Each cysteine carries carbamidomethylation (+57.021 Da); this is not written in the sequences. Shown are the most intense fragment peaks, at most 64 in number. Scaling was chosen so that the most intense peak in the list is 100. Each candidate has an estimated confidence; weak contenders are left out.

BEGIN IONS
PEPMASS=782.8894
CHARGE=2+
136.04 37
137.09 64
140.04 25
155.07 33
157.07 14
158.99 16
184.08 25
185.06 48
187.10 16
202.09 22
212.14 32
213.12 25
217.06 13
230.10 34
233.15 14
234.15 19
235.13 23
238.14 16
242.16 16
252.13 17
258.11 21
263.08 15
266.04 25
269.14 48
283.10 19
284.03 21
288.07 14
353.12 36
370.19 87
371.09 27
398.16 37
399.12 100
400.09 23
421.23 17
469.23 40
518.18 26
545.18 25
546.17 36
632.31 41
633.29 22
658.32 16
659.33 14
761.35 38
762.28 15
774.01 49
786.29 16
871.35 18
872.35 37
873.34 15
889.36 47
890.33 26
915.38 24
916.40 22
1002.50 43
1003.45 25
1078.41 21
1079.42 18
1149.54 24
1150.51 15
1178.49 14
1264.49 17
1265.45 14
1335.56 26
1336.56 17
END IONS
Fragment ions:
155.07 → y1
269.14 → y2
370.19 → y3
469.23 → y4
632.31 → y5
761.35 → y6
889.36 → y7
1002.50 → y8
1149.54 → y9
1264.49 → y10
1335.56 → y11
230.10 → b2
137.09 → y1-H2O
252.13 → y2-NH3
353.12 → y3-NH3
872.35 → y7-NH3
212.14 → b2-H2O
283.10 → b3-H2O
284.03 → b3-NH3
398.16 → b4-H2O
399.12 → b4-NH3
545.18 → b5-H2O
546.17 → b5-NH3
658.32 → b6-H2O
786.29 → b7-H2O
915.38 → b8-H2O
1078.41 → b9-H2O
1178.49 → b10-NH3
202.09 → a2
774.01 → prec-H2O²⁺
136.04 → imm Y
371.09 → y3+i
400.09 → b4-NH3+i
633.29 → y5+i
762.28 → y6+i
873.34 → y7-NH3+i
890.33 → y7+i
1003.45 → y8+i
1150.51 → y9+i
1265.45 → y10+i
1336.56 → y11+i
ID: QTADFLQEYVTNK(+8)
Reliability: 99%
PTMs: a heavy SILAC label on K13; Formula: C63[13C]6H105N15[15N]2O24; Monoisotopic mass: 1563.7660 Da; Precursor error: -1.1 ppm; Matched intensity: 74%; Species: Homo sapiens; Order taken from the database: Q1-T2

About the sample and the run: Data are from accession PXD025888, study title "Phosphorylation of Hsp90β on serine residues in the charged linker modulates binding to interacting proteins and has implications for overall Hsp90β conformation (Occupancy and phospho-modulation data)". Species: Homo sapiens. Data acquired on Orbitrap Fusion. Low-resolution MS/MS; allow 0.5 m/z on fragment masses.